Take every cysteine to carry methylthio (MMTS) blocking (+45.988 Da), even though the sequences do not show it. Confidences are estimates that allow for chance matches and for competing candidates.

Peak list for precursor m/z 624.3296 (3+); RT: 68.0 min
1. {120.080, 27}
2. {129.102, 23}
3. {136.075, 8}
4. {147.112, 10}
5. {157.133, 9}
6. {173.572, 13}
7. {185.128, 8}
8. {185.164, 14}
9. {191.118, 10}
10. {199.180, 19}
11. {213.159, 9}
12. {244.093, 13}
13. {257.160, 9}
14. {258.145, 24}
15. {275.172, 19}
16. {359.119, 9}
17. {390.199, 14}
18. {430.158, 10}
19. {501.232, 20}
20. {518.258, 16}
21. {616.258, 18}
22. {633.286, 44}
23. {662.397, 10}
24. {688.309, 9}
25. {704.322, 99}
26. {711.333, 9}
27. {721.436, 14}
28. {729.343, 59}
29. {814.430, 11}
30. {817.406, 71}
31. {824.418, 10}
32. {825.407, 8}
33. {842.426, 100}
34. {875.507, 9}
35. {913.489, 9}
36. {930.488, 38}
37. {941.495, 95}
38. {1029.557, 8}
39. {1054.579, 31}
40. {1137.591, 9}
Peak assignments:
147.11  y1 +K
275.17  y2 +Q
390.20  y3 +D
518.26  y4 +Q
633.29  y5 +D
704.32  y6 +A
817.41  y7 +L
930.49  y8 +L
1029.56  y9 +V
258.15  b2 +KE
501.23  b4 +QD
616.26  b5 +D
729.34  b6 +L
842.43  b7 +L
941.50  b8 +V
1054.58  b9 +L
129.10  y1-H2O
257.16  y2-H2O
711.33  b6-H2O
824.42  b7-H2O
825.41  b7-NH3
814.43  a7
157.13  LA-CO internal
185.13  LA internal
185.16  LV-CO internal
213.16  LV internal
244.09  QD internal
359.12  QDD internal
430.16  ADQD internal
Match: KEQDDLLVLLADQDQK
ID confidence: high
Alternatives: none
PTMs: none
Chemical formula: C80H135N21O30
Monoisotopic mass: 1869.9684 Da
Mass error: -0.7 ppm
Intensity explained: 86%
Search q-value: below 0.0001
Precursor neutral mass: 1869.967 Da
Residues the ladder does not order: K1-E2, Q3-D4

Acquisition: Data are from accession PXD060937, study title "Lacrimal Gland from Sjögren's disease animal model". Sample source (organism): Mus musculus. Sample details: material: lacrimal gland; strain: BALB/c; health: healthy control; time: 38 weeks of age; extract: urea lysate, S-Trap tryptic digest. The digest was prepared with trypsin. MS2 spectra: HCD, acquired on Orbitrap Fusion ETD.